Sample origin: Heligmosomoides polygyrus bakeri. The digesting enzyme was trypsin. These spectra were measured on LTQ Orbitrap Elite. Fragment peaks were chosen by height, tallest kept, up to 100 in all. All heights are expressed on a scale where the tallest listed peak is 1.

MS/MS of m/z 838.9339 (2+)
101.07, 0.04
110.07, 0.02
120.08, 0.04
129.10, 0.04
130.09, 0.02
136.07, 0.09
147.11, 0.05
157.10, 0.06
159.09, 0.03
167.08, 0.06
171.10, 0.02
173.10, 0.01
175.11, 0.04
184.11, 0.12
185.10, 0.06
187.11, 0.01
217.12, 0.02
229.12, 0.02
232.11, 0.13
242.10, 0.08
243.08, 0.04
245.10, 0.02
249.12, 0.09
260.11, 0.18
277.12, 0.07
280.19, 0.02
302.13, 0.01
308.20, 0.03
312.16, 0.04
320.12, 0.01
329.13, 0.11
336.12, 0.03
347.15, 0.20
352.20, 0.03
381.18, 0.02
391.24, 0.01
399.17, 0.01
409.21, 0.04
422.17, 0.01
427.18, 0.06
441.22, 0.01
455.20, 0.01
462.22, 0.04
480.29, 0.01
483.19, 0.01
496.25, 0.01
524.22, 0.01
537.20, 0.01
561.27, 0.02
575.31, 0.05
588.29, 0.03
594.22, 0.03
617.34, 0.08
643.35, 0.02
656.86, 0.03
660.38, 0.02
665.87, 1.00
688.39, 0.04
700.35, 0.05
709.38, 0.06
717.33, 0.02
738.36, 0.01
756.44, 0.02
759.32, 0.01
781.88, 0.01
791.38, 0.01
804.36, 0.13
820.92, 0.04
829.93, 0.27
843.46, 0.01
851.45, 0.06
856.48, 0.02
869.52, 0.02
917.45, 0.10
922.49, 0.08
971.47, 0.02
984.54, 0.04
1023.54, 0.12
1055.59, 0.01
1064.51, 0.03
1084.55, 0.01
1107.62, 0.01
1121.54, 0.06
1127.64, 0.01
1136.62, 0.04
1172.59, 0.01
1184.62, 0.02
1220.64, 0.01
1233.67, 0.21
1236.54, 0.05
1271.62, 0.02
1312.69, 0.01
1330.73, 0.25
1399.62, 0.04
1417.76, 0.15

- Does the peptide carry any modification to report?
  No, there is none to report.

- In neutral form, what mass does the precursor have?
  Mass (neutral) 1675.853 Da, computed as (m/z − 1.00728) × 2.

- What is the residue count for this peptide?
  It contains 15 residues.

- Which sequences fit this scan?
  1) QMSPPLTAYILDAEK [99%]

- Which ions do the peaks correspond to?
  665.87 → y12²⁺
829.93 → prec-H2O²⁺
1330.73 → y12
1233.67 → y11
260.11 → b2
1417.76 → y13
232.11 → a2
1023.54 → y9
329.13 → b3-H2O
136.07 → immonium Y
242.10 → b2-H2O
617.34 → y11²⁺
922.49 → y8
851.45 → y7
709.38 → y13²⁺
147.11 → y1
575.31 → y5
462.22 → y4
243.08 → b2-NH3
101.07 → a1
1136.62 → y10
688.39 → y6
308.20 → int. PPL
656.86 → y12-H2O²⁺
130.09 → y1-NH3
971.47 → b9-H2O
643.35 → int. PPLTAY
524.22 → b5-NH3
738.36 → b7-NH3
1084.55 → b10-H2O

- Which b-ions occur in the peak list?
  b2.